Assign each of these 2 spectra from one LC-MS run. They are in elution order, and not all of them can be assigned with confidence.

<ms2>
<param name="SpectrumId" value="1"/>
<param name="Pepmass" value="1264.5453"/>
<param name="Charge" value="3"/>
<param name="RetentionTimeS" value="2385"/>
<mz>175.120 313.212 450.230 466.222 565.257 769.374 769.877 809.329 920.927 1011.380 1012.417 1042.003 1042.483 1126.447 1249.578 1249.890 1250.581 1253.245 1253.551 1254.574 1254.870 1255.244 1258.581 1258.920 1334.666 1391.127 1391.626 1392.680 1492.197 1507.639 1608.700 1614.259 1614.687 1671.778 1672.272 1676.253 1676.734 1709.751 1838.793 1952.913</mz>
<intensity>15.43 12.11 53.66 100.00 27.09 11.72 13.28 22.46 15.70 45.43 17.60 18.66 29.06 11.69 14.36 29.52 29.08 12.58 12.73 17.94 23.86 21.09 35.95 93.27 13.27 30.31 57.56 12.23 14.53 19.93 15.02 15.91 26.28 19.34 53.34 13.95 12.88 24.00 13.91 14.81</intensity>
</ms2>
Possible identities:
* RREPGGYDSSSTLMSSELETTSFFDSDEDDSTSR (possible)
Marked peaks: b8^2+ at 466.222, b25^2+ isotope at 1391.626, y4 at 450.230, y9 at 1011.380, b25^2+ at 1391.127, y5 at 565.257, y7 at 809.329, b17^2+ at 920.927, y1 at 175.120, b2 at 313.212

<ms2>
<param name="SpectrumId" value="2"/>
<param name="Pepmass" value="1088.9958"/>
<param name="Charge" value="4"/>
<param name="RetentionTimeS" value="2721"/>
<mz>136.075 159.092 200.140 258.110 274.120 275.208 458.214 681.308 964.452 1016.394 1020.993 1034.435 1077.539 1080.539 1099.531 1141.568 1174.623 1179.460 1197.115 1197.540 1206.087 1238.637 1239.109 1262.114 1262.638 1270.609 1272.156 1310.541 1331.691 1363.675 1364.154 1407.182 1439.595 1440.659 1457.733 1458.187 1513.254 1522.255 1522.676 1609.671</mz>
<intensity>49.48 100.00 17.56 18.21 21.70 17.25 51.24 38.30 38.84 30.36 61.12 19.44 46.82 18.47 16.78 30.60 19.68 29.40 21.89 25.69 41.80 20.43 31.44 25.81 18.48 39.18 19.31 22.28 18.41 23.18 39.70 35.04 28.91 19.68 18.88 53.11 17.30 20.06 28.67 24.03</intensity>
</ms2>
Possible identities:
* DWRPGS[Phospho]PGTYLETSWEEQLLEQQEYLEKEM[Oxidation]EEAKK (probable)
Marked peaks: Imm-W at 159.092, y16^2+ at 1020.993, b3 at 458.214, Imm-Y at 136.075, y17^2+ at 1077.539, y19^2+ at 1206.087, y20^2+ at 1270.609, y15^2+ at 964.452, b6-H3PO4 at 681.308, y18^2+ at 1141.568, b9-H2O at 1016.394, b10-H2O at 1179.460, b12 at 1439.595, b14-H2O at 1609.671, a2 at 274.120, int. EQ at 258.110, int. AK at 200.140, y2 at 275.208

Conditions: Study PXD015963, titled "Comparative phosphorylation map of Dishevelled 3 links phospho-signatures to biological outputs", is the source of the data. The sample under study is from Homo sapiens. The sample: strain: HEK293T; material: cells, anti-FLAG immunoprecipitate (DVL3 gel band); genotype: FLAG-DVL3 overexpression; treatment: Aurora A co-expression; extract: TiO2 phosphopeptide enrichment. The proteins had been digested by trypsin. Run on LTQ Orbitrap Elite, fragmented with HCD.